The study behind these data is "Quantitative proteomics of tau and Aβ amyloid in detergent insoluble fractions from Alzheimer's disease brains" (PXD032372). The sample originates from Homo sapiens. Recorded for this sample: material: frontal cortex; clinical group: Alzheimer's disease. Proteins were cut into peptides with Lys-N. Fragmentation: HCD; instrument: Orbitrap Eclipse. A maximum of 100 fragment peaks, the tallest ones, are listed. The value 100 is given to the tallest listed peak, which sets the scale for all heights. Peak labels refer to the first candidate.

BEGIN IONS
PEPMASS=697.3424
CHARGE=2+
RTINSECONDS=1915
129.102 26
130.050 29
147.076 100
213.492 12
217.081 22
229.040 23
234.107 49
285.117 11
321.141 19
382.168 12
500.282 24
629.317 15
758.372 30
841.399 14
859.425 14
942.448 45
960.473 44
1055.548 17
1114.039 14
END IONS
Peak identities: 147.076 is y1+ | 234.107 is y2+ | 321.141 is y3+ | 500.282 is b4+ | 629.317 is b5+ | 758.372 is b6+ | 859.425 is b7+ | 960.473 is b8+ | 130.050 is y1-NH3+ | 217.081 is y2-NH3+ | 841.399 is b7-H2O+ | 942.448 is b8-H2O+ | 1055.548 is b9-H2O+
Call: (cam)-KSNIEETTISSQ (prob. 60%)
Measured neutral mass: 1392.670 Da